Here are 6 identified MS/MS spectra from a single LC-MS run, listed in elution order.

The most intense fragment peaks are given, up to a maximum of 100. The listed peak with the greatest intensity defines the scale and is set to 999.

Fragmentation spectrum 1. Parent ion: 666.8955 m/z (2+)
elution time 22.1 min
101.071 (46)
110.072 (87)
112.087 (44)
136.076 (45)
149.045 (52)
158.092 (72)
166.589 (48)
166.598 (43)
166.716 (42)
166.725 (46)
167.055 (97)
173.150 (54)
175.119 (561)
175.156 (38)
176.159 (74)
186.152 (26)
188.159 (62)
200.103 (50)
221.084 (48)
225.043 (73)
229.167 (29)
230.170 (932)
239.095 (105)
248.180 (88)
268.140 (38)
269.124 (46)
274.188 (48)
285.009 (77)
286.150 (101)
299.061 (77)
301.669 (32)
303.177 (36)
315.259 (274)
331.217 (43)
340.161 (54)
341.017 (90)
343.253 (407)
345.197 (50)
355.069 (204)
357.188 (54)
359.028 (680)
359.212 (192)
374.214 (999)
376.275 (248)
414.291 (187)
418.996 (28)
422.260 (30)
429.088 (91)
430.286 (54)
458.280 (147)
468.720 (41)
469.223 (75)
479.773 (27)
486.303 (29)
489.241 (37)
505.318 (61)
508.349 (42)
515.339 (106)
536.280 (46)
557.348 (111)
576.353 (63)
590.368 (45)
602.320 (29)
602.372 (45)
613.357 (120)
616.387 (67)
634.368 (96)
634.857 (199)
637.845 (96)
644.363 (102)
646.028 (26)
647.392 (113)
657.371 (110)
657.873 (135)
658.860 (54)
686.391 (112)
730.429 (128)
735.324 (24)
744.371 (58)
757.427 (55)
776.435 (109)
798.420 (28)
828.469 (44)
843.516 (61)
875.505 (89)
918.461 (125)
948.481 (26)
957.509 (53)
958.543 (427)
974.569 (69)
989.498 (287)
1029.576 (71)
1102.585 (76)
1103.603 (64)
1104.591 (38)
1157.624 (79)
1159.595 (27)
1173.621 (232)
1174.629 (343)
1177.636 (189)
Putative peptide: [TMT6plex]-EVVEAAEK[TMT6plex], probability 0.90
Share of listed intensity explained: 21%
Precursor neutral mass: 1331.776 Da
Residues the ladder does not order: none
Labelled peaks:
230.170	cleaved tag
331.217	a1
359.212	b1
376.275	y1
430.286	a2
458.280	b2
505.318	y2
557.348	b3
576.353	y3
647.392	y4
686.391	b4
757.427	b5
776.435	y5
828.469	b6
875.505	y6
957.509	b7
974.569	y7

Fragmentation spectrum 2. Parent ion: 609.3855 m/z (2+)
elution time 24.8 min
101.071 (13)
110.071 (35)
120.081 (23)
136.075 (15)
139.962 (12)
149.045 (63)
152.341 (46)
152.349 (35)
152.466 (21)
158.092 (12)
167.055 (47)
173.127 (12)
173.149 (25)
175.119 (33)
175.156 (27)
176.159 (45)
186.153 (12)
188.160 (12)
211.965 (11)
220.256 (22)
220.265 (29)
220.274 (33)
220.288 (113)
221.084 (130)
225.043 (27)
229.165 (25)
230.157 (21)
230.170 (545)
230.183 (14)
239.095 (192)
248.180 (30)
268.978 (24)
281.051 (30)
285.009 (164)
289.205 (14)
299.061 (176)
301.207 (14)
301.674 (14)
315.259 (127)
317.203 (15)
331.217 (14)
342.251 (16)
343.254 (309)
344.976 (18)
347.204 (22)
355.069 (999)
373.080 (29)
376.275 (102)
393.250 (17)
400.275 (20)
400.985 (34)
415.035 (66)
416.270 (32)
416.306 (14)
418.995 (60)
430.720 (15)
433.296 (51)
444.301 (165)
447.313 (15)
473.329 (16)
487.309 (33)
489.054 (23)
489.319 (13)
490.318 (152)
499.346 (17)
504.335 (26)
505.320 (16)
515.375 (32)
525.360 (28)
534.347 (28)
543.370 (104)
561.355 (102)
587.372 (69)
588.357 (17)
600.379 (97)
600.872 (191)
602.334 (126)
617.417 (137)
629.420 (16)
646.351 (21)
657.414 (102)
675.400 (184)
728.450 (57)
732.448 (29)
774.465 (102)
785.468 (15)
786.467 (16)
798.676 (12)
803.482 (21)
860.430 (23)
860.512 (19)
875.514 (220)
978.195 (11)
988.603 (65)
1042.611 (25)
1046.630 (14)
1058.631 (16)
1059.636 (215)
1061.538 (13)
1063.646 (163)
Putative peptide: [TMT6plex]-LTVNAGGK[TMT6plex], probability 0.99
Share of listed intensity explained: 40%
Precursor neutral mass: 1216.756 Da
Residues the ladder does not order: none
Labelled peaks:
230.170	cleaved tag
315.259	a1
343.254	b1
376.275	y1
416.270	y2-NH3
416.306	a2
433.296	y2
444.301	b2
490.318	y3
515.375	a3
525.360	b3-H2O
543.370	b3
561.355	y4
600.379	parent-H2O++
600.872	parent-NH3++
629.420	a4
657.414	b4
675.400	y5
728.450	b5
774.465	y6
785.468	b6
875.514	y7

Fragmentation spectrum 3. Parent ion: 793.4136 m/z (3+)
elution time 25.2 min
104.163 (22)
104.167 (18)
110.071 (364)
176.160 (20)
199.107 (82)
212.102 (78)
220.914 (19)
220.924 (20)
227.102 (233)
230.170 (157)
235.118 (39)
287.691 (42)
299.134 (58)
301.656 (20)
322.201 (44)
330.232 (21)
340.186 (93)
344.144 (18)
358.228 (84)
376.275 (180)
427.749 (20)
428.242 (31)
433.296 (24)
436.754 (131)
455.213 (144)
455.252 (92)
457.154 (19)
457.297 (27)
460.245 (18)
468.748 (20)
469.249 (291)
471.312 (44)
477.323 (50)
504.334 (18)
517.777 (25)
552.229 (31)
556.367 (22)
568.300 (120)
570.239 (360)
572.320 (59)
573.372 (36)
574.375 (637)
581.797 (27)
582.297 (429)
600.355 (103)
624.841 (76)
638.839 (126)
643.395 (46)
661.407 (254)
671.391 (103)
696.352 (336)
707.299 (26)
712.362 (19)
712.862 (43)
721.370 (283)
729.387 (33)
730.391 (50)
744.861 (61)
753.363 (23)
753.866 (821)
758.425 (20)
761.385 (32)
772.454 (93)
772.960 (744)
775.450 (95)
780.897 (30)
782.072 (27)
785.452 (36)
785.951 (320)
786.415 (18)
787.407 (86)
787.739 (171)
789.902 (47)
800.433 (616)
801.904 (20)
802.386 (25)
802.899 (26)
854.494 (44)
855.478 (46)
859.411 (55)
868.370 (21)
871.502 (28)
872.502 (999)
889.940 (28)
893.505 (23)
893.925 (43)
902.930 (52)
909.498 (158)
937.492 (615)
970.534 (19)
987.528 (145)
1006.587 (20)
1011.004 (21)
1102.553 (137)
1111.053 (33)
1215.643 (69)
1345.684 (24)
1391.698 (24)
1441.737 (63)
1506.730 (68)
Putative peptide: [TMT6plex]-QLEAEHPELDDPNSPTK[TMT6plex], probability 0.99
Share of listed intensity explained: 81%
Precursor neutral mass: 2377.219 Da
Residues the ladder does not order: none
Labelled peaks:
110.071	imm. H
199.107	internal-PT
212.102	internal-PN
227.102	internal-PE
230.170	cleaved tag
235.118	internal-HP
287.691	y3++
299.134	internal-PNS
322.201	y4-H2O++
330.232	a1
340.186	internal-PEL
344.144	internal-LDD
358.228	b1
376.275	y1
427.749	y6-H2O++
428.242	y6-NH3++
436.754	y6++
455.213	internal-PELD
460.245	b6-H2O++
469.249	b6++
471.312	b2
477.323	y2
517.777	b7++
556.367	y3-H2O
570.239	internal-PELDD
574.375	y3
582.297	b8++
600.355	b3
638.839	b9++
643.395	y4-H2O
661.407	y4
671.391	b4
696.352	b10++
712.362	y11-H2O++
712.862	y11-NH3++
721.370	y11++
744.861	b11-H2O++
753.866	b11++
758.425	y5-NH3
775.450	y5
780.897	y12-H2O++
787.407	parent-H2O+++
787.739	parent-NH3+++
789.902	y12++
800.433	b5
802.386	b12++
854.494	y6-H2O
855.478	y6-NH3
859.411	b13++
872.502	y6
889.940	y14++
893.925	b14-H2O++
902.930	b14++
909.498	a6
937.492	b6
987.528	y7
1011.004	y16++
1102.553	y8
1215.643	y9
1391.698	b10
1441.737	y11
1506.730	b11

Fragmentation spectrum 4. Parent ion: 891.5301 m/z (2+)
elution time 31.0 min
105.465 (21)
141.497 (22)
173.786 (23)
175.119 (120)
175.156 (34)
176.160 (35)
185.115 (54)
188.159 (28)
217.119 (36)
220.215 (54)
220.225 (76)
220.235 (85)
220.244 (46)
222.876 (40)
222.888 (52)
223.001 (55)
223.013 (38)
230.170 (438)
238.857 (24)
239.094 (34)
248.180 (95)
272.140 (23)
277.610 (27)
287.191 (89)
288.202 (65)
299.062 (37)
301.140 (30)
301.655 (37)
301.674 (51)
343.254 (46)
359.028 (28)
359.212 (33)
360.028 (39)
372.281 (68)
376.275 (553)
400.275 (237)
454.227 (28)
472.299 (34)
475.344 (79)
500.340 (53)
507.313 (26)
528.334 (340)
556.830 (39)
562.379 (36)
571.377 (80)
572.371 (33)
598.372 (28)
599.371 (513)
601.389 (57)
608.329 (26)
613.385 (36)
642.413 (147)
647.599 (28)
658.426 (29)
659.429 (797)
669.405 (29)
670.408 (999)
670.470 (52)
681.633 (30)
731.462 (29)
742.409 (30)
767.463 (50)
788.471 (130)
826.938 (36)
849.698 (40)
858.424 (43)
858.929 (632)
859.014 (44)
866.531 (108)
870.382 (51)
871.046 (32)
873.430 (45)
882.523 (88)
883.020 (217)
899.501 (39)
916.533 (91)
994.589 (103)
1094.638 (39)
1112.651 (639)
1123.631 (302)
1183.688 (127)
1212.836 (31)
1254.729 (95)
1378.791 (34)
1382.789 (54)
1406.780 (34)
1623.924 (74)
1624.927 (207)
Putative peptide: [TMT6plex]-GLQAAPVQEPSVK[TMT6plex], probability 0.99
Share of listed intensity explained: 68%
Precursor neutral mass: 1781.046 Da
Residues the ladder does not order: none
Labelled peaks:
230.170	cleaved tag
287.191	b1
372.281	a2
376.275	y1
400.275	b2
454.227	internal-PVQE
475.344	y2
500.340	a3
528.334	b3
556.830	y8++
562.379	y3
571.377	a4
599.371	b4
642.413	a5
659.429	y4
670.408	b5
767.463	b6
788.471	y5
866.531	b7
882.523	parent-H2O++
883.020	parent-NH3++
899.501	y6-NH3
916.533	y6
994.589	b8
1094.638	y8-H2O
1112.651	y8
1123.631	b9
1183.688	y9
1254.729	y10
1378.791	a12
1382.789	y11
1406.780	b12

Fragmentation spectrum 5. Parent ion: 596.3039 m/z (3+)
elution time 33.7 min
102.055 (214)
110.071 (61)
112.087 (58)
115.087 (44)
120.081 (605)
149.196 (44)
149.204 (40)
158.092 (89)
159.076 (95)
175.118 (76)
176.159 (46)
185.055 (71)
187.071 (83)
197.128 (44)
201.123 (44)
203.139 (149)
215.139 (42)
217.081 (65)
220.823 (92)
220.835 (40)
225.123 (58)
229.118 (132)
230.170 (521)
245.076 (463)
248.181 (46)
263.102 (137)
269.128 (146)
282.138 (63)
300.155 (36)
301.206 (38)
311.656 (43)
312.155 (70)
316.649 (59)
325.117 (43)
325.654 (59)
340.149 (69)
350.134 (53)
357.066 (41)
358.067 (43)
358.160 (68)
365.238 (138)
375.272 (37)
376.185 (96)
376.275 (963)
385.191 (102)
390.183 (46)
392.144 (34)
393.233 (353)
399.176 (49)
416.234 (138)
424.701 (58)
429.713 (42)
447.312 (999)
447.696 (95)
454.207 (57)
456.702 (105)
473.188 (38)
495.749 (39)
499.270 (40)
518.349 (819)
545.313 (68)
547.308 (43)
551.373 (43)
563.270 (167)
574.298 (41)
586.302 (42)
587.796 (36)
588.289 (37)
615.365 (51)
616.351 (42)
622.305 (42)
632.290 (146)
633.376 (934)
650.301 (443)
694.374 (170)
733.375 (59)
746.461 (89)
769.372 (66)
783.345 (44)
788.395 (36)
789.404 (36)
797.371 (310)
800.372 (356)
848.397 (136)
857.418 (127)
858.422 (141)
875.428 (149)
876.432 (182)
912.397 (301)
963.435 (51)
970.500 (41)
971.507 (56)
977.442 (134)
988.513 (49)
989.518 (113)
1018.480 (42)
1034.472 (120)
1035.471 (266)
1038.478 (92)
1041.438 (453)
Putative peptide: [TMT6plex]-ADM[Oxidation]SFDELDAAK[TMT6plex], probability 0.99
Share of listed intensity explained: 64%
Precursor neutral mass: 1785.890 Da
Residues the ladder does not order: none
Labelled peaks:
102.055	imm. E
120.081	imm. F
159.076	internal-DA-CO
187.071	internal-DA
201.123	internal-LD-CO
217.081	internal-DE-CO
229.118	internal-LD
230.170	cleaved tag
245.076	internal-DE
263.102	internal-FD
300.155	internal-LDA
301.206	b1
340.149	internal-DEL-H2O
350.134	internal-SFD
358.160	internal-DEL
376.275	y1
392.144	internal-FDE
416.234	b2
447.312	y2
473.188	internal-DELD
499.270	b3-CH4SO
518.349	y3
563.270	b3
586.302	b4-CH4SO
615.365	y4-H2O
616.351	y4-NH3
622.305	a4
632.290	b4-H2O
633.376	y4
650.301	b4
733.375	b5-CH4SO
746.461	y5
769.372	a5
797.371	b5
848.397	b6-CH4SO
912.397	b6
977.442	b7-CH4SO
1041.438	b7

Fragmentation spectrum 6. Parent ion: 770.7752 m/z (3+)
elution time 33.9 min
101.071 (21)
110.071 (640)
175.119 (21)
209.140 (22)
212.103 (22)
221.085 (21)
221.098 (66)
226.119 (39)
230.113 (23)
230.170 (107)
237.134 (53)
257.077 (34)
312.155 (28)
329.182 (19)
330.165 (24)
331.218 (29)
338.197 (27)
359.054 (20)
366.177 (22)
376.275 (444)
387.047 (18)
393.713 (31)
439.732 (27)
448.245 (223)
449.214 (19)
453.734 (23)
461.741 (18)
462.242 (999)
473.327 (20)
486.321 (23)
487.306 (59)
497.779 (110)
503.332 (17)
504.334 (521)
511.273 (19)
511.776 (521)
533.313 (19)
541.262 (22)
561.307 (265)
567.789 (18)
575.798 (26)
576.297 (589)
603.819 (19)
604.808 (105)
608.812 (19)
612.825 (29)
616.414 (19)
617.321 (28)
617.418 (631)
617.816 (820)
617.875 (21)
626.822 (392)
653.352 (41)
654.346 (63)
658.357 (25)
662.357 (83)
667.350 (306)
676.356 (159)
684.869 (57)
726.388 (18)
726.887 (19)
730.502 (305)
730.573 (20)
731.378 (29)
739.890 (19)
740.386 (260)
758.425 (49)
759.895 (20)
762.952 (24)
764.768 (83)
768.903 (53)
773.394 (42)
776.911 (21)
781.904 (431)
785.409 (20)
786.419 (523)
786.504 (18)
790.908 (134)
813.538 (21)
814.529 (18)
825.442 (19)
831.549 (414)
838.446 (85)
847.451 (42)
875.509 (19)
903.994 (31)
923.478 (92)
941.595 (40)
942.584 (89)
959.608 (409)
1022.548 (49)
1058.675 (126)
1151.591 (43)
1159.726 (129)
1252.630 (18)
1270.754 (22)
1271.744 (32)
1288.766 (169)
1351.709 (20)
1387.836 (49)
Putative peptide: [TMT6plex]-TTEPQHVETVQTILQK[TMT6plex], probability 0.99
Share of listed intensity explained: 88%
Precursor neutral mass: 2309.304 Da
Residues the ladder does not order: T2-E3
Labelled peaks:
101.071	imm. Q
110.071	imm. H
209.140	internal-HV-CO
212.103	internal-QT-H2O
226.119	internal-PQ
230.113	internal-QT
230.170	cleaved tag
237.134	internal-HV
312.155	internal-VET-H2O
329.182	internal-TVQ
330.165	internal-VET
331.218	b1
366.177	internal-HVE
376.275	y1
453.734	b6-NH3++
462.242	b6++
486.321	y2-H2O
487.306	y2-NH3
504.334	y2
511.776	b7++
533.313	a3
561.307	b3
567.789	b8-NH3++
576.297	b8++
617.418	y3
617.816	b9-H2O++
626.822	b9++
658.357	b4
667.350	b10-H2O++
676.356	b10++
730.502	y4
731.378	b11-H2O++
740.386	b11++
758.425	a5
762.952	y11++
764.768	parent-H2O+++
781.904	b12-H2O++
786.419	b5
790.908	b12++
813.538	y5-H2O
814.529	y5-NH3
831.549	y5
838.446	b13-H2O++
847.451	b13++
875.509	y13++
903.994	b14++
923.478	b6
941.595	y6-H2O
942.584	y6-NH3
959.608	y6
1022.548	b7
1058.675	y7
1151.591	b8
1159.726	y8
1252.630	b9
1270.754	y9-H2O
1271.744	y9-NH3
1288.766	y9
1351.709	b10
1387.836	y10

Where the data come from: Sample source (organism): Oceanidesulfovibrio marinus. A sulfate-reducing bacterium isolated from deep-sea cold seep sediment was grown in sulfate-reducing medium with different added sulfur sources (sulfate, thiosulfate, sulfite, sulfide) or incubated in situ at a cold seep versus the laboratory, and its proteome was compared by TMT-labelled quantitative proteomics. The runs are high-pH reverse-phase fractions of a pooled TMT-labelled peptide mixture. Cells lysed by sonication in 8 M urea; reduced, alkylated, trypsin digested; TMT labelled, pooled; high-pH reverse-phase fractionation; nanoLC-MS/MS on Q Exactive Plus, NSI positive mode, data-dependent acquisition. The sample: run type: fraction series; strain: CS1; material: cells. Proteins were proteolysed with trypsin. MS instrument: Q Exactive Plus | fragmentation: HCD.